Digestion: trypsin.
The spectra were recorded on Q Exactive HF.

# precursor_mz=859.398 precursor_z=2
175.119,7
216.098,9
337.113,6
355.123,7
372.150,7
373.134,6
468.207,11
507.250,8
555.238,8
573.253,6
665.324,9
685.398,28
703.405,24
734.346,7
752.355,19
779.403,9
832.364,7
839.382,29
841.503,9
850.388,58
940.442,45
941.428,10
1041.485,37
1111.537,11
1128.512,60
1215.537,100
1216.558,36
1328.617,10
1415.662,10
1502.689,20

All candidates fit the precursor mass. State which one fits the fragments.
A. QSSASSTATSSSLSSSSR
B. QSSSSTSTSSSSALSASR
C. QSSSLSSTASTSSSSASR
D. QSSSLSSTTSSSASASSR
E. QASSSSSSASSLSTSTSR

Answer: D

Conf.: 0.99
Annotation: 1215.537 y13, 1128.512 y12, 850.388 prec-H2O^2, 940.442 y10, 1041.485 y11, 839.382 y9, 1502.689 y16, 752.355 y8, 1328.617 y14, 1415.662 y15, 216.098 b2, 665.324 y7, 507.250 y5, 734.346 y8-H2O, 372.150 b4-H2O, 175.119 y1, 573.253 b6-NH3, 373.134 b4-NH3